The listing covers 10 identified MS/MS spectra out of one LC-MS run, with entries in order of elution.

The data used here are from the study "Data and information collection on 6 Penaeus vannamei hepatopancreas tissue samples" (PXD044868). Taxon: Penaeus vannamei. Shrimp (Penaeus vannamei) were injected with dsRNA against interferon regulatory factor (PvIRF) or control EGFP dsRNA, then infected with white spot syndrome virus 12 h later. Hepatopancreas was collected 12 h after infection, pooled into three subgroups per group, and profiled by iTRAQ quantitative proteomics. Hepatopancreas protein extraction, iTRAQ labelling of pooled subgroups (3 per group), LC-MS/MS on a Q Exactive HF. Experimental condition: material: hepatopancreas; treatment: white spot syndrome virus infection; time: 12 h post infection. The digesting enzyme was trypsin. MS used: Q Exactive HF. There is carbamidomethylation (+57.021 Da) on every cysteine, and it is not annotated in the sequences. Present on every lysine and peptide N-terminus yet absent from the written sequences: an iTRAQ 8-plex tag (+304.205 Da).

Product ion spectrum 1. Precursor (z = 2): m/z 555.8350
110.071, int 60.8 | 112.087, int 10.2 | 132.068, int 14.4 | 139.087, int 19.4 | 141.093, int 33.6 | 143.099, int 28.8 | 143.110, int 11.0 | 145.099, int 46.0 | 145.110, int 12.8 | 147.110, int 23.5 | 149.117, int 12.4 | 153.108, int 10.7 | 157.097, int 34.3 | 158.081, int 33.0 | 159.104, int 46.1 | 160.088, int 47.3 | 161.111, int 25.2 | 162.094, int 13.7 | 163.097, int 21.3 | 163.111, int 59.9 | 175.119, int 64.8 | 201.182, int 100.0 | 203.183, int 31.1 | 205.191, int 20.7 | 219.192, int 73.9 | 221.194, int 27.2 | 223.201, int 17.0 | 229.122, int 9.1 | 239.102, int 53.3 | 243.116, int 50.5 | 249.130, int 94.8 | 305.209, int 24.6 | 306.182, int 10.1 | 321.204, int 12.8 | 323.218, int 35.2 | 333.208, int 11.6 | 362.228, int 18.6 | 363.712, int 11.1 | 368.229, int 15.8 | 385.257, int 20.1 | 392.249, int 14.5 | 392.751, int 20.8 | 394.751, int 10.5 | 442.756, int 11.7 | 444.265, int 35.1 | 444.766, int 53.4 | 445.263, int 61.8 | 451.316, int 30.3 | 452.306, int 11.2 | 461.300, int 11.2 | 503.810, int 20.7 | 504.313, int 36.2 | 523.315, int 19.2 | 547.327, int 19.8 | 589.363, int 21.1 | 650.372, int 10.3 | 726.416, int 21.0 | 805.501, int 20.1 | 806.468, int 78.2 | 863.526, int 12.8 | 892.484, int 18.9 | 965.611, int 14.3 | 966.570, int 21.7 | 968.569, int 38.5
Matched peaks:
175.119: y(1) +R
385.257: y(3) +PL
650.372: y(5) +QH
362.228: b(1) +G
461.300: b(2) +V
589.363: b(3) +Q
726.416: b(4) +H
363.712: b(4)++
368.229: y(3)-NH3
547.327: p-NH3++
110.071: Imm-H
112.087: Imm-R-NH3
Proposed peptides:
* GVQHPLR - fairly high

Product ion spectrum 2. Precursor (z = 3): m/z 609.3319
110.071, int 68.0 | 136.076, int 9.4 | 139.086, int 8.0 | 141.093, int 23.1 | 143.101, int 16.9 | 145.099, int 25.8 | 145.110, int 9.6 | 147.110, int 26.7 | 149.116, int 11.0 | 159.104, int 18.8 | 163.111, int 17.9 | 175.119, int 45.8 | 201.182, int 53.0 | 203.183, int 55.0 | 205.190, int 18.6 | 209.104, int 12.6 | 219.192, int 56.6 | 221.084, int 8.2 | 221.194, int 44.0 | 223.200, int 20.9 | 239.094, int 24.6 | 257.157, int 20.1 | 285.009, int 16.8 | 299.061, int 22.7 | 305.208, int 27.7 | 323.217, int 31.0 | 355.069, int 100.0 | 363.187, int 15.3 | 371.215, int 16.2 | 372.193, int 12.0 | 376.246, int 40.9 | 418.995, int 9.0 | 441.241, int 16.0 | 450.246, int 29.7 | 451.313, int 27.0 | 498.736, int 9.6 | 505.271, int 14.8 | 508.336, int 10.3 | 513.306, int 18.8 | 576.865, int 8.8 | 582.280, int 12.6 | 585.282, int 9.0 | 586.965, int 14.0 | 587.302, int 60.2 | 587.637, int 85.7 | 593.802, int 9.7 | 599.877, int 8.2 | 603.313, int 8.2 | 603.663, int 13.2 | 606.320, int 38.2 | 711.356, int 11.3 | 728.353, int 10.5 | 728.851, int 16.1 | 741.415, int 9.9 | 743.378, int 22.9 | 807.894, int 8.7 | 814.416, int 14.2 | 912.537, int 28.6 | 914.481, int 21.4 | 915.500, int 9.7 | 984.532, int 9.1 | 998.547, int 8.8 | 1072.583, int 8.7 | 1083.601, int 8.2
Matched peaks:
175.119: y(1) +R
505.271: y(5)
606.320: y(6) +T
743.378: y(7) +H
372.193: y(7)++
814.416: y(8) +A
984.532: y(10) +GL
376.246: b(1) +A
513.306: b(2) +H
257.157: b(2)++
741.415: b(4) +LD
371.215: b(4)++
450.246: b(6)++ +TG
1083.601: b(8) +LA
363.187: y(7)-H2O++
441.241: b(6)-H2O++
603.663: p-NH3+++
110.071: Imm-H
Proposed peptides:
* AHLDTGLAHTTTGAR - high

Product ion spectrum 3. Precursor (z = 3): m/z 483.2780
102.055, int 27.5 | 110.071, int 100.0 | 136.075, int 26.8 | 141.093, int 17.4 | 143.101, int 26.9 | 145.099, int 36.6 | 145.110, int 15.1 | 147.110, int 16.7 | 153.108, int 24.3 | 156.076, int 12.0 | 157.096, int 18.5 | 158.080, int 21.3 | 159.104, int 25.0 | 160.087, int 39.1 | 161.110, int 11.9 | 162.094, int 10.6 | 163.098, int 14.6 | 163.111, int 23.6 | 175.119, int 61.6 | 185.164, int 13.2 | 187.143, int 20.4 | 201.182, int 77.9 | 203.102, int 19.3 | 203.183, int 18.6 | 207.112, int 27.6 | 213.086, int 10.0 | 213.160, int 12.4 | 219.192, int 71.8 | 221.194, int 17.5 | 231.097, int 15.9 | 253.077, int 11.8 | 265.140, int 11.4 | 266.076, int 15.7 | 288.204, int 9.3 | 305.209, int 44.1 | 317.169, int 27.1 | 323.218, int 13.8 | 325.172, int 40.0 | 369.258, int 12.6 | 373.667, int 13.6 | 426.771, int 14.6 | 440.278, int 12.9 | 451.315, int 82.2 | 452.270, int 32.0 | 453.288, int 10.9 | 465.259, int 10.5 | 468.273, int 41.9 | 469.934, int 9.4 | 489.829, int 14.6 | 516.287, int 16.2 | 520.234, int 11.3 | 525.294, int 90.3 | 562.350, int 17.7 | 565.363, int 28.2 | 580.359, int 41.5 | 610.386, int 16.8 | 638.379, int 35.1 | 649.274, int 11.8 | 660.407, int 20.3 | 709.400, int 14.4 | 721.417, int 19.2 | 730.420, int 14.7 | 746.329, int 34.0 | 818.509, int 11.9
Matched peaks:
451.315: y(1) +K
580.359: y(2) +E
709.400: y(3) +E
468.273: b(1) +Y
525.294: b(2) +G
638.379: b(3) +L
562.350: y(2)-H2O
721.417: b(4)-H2O
440.278: a(1)
610.386: a(3)
102.055: Imm-E
136.075: Imm-Y
305.209: whole tag
Proposed peptides:
* YGLTEEK - high

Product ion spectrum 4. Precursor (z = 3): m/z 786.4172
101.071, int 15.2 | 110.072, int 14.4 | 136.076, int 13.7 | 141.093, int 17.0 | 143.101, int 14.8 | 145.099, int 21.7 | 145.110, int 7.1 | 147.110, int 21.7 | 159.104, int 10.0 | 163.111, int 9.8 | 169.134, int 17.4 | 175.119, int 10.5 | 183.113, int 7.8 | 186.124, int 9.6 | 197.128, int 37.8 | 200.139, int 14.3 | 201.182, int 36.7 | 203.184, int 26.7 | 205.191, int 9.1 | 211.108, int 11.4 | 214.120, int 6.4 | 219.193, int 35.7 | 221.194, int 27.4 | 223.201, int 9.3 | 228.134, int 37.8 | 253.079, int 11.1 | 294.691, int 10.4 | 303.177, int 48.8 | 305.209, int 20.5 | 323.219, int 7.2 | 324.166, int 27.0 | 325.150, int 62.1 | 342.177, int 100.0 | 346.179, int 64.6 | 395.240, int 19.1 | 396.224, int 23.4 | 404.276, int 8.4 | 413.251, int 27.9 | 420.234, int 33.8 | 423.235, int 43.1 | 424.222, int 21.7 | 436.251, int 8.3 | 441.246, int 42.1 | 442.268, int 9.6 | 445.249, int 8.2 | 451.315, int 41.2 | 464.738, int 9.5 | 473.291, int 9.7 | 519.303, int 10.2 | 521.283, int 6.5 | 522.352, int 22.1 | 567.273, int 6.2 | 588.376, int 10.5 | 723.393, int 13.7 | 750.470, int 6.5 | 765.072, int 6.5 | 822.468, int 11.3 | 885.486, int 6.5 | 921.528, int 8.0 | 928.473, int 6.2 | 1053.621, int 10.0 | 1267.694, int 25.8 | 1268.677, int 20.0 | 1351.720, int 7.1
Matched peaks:
451.315: y(1) +K
588.376: y(2) +H
294.691: y(2)++
442.268: b(1) +H
928.473: b(5)
464.738: b(5)++
521.283: b(6)++ +L
765.072: p-CH4SO+++
110.072: Imm-H
136.076: Imm-Y
Proposed peptides:
* HIEEDLYDGM(ox)VFHK - fairly high

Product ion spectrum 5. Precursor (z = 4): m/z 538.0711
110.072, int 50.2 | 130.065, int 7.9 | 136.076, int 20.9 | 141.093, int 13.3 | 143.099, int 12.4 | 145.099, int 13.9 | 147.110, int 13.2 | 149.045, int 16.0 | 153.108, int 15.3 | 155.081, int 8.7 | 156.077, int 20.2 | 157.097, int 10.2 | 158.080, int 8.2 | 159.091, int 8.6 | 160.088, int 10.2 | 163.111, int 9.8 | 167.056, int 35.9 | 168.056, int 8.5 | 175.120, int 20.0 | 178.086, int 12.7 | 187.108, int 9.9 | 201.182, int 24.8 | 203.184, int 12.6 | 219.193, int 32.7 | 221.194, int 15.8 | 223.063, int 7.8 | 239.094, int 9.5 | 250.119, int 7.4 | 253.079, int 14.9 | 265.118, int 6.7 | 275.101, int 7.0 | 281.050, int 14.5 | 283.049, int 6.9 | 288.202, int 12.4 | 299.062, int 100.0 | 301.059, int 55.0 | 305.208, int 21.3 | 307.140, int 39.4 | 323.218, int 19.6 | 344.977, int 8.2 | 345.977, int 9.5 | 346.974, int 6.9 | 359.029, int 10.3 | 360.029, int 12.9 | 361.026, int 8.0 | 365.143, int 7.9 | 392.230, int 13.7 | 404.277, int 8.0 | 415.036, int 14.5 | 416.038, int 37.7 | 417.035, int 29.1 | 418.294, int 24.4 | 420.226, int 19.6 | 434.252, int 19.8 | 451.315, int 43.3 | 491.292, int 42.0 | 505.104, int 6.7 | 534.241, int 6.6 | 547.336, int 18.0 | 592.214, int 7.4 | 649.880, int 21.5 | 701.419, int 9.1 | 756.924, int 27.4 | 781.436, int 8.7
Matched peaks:
451.315: y(1) +K
491.292: b(3)++ +KED
649.880: b(6)++ +IFG
756.924: b(8)++ +VD
Proposed peptides:
* KEDIFGVDVSK - fairly high

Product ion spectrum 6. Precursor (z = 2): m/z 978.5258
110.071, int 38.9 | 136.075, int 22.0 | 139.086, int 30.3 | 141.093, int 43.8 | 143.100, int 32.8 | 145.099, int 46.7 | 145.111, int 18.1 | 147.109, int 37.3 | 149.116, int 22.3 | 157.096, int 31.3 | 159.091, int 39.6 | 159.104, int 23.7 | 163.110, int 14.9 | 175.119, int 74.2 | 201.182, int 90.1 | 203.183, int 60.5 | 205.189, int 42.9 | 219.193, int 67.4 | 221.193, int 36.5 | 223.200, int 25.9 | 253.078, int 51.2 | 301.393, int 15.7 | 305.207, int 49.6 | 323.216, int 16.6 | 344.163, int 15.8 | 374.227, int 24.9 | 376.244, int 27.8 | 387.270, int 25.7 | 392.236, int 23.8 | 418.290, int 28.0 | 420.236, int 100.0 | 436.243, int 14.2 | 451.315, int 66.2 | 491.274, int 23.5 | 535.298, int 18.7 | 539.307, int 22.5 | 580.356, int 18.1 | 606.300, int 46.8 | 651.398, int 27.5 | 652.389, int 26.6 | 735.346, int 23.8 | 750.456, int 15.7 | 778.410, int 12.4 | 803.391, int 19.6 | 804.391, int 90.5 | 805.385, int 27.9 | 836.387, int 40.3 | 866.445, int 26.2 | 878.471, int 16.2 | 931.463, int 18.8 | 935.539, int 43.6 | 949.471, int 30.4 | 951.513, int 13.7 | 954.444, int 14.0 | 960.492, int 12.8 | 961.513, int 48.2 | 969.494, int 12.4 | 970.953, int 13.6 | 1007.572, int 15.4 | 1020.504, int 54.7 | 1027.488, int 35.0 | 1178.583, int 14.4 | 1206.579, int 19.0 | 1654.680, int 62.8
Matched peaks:
451.315: y(1) +K
580.356: y(2) +E
651.398: y(3) +A
750.456: y(4) +V
1007.572: y(6) +AW
420.236: b(1) +D
491.274: b(2) +A
606.300: b(3) +D
735.346: b(4) +E
836.387: b(5) +T
949.471: b(6) +I
1020.504: b(7) +A
1206.579: b(8) +W
931.463: b(6)-H2O
392.236: a(1)
1178.583: a(8)
159.091: Imm-W
Proposed peptides:
* DADETIAWVAEK - high

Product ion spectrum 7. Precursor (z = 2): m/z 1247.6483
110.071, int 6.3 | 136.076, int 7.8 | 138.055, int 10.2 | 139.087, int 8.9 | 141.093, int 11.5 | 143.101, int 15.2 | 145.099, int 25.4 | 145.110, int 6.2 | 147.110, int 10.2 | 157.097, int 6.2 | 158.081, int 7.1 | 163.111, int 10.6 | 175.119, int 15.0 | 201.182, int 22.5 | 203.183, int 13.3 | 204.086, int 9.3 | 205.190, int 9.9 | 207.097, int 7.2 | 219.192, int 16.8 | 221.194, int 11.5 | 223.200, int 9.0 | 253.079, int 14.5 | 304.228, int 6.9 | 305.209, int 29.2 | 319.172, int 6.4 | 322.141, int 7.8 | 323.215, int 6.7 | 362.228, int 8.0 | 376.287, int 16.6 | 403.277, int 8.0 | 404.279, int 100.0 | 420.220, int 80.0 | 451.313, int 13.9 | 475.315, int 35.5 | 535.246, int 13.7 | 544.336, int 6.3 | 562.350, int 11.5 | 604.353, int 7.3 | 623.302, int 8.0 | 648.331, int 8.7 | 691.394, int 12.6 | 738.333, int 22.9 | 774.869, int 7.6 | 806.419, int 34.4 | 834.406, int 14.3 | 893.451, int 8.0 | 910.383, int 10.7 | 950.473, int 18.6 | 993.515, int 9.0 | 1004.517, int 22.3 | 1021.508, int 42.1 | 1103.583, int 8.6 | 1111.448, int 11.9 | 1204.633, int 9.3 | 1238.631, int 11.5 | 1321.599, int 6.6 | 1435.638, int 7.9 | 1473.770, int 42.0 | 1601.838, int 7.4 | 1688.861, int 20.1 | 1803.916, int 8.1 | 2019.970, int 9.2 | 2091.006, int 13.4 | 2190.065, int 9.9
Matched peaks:
175.119: y(1) +R
319.172: y(3) +GS
420.220: y(4) +T
535.246: y(5) +D
648.331: y(6) +I
834.406: y(7) +W
1004.517: y(9) +GL
1103.583: y(10) +V
1204.633: y(11) +T
1473.770: y(14) +PTA
1601.838: y(16) +GA
1688.861: y(17) +S
2019.970: y(20) +SED
2091.006: y(21) +A
404.279: b(1) +V
475.315: b(2) +A
562.350: b(3) +S
691.394: b(4) +E
806.419: b(5) +D
893.451: b(6) +S
950.473: b(7) +G
1021.508: b(8) +A
544.336: b(3)-H2O
376.287: a(1)
993.515: a(8)
1238.631: p-H2O++
157.097: VG internal
Proposed peptides:
* VASEDSGAPTATVGLWIDTGSR - fairly high

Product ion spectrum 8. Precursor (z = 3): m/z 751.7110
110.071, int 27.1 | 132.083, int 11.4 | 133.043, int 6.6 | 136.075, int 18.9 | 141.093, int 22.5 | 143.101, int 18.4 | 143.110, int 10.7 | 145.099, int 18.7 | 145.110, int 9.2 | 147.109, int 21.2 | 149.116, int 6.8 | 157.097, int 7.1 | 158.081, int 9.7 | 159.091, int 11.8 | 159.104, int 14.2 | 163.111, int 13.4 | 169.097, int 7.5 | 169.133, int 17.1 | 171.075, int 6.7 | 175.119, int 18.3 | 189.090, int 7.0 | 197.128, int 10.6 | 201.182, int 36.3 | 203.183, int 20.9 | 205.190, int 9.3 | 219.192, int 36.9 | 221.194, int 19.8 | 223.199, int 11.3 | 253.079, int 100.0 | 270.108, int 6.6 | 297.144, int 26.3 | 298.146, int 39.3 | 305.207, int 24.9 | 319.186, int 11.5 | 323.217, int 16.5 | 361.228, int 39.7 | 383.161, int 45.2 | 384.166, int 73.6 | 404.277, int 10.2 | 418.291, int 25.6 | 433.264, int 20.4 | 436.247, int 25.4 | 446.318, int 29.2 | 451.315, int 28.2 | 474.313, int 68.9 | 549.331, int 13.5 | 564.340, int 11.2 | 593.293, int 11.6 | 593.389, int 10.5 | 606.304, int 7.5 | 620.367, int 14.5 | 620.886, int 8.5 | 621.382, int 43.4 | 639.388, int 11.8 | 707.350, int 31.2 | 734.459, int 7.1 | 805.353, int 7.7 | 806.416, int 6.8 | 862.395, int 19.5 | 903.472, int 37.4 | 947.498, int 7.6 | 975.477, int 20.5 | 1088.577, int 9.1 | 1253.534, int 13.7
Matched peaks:
175.119: y(1) +R
606.304: y(5)
707.350: y(6) +T
806.416: y(7) +V
903.472: y(8) +P
433.264: b(1) +Q
593.293: b(2) +C
862.395: b(5) +PDG
975.477: b(6) +L
1088.577: b(7) +L
133.043: Imm-C(cam)
Proposed peptides:
* QCPDGLLFDPVTATCVR - fairly high

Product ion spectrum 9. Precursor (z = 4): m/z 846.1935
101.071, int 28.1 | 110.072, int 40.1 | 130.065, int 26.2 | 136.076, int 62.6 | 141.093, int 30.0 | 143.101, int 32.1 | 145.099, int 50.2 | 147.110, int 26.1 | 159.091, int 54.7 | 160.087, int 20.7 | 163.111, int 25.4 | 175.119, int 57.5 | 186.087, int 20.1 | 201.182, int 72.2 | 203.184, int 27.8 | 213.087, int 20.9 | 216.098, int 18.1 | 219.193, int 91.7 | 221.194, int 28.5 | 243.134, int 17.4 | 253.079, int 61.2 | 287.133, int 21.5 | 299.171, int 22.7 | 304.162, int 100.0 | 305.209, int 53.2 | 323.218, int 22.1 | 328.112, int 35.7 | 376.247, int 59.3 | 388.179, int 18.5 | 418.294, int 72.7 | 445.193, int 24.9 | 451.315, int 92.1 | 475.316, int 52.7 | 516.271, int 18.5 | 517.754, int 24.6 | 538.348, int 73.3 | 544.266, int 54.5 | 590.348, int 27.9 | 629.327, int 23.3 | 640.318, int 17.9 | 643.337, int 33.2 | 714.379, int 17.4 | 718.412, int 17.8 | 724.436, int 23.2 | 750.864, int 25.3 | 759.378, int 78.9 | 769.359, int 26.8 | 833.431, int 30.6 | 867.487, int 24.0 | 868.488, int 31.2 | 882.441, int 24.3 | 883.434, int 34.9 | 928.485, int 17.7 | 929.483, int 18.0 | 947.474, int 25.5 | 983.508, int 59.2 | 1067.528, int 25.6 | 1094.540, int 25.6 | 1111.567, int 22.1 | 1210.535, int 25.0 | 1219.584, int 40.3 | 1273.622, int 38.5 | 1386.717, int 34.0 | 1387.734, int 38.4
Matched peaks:
451.315: y(1) +K
538.348: y(2) +S
724.436: y(3) +W
868.488: y(5) +GS
376.247: b(1) +A
475.316: b(2) +V
590.348: b(3) +D
718.412: b(4) +Q
833.431: b(5) +D
947.474: b(6) +N
1219.584: b(9) +SGQ
287.133: SQA internal
299.171: GQI internal
101.071: Imm-Q
159.091: Imm-W
Proposed peptides:
* AVDQDNSGQINALELSQALQNGSWSK - fairly high

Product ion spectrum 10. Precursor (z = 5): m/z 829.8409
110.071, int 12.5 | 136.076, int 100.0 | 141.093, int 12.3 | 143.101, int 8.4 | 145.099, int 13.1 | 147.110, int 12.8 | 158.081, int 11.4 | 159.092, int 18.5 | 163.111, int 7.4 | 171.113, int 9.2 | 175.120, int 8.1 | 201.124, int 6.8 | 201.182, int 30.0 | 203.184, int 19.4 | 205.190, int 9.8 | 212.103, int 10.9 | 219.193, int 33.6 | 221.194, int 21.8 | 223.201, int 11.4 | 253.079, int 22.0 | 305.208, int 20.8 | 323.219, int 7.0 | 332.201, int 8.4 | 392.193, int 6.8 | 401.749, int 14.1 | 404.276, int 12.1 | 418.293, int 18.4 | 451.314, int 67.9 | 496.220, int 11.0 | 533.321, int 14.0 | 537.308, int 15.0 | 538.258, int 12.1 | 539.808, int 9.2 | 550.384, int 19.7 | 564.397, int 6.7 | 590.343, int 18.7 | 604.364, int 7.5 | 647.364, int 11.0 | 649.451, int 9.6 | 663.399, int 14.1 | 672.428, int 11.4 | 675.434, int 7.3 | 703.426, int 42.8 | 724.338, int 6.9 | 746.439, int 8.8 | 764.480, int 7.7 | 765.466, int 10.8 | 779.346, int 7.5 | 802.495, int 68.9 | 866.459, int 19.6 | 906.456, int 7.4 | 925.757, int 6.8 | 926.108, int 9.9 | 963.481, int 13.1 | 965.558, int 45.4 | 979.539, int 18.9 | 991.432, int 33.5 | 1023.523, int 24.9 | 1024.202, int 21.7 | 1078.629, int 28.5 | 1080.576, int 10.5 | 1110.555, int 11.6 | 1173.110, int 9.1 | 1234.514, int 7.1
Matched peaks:
451.314: y(1) +K
550.384: y(2) +V
649.451: y(3) +V
764.480: y(4) +D
672.428: y(6)++ +KF
765.466: y(8)++ +AD
418.293: b(1) +I
533.321: b(2) +D
590.343: b(3) +G
703.426: b(4) +I
802.495: b(5) +V
965.558: b(6) +Y
1078.629: b(7) +L
675.434: a(4)
171.113: GI internal
212.103: PGG internal
538.258: PGGPTQ internal
136.076: Imm-Y
159.092: Imm-W
Proposed peptides:
* IDGIVYLPGGPTQWGQNEQEEADKFDVVK - fairly high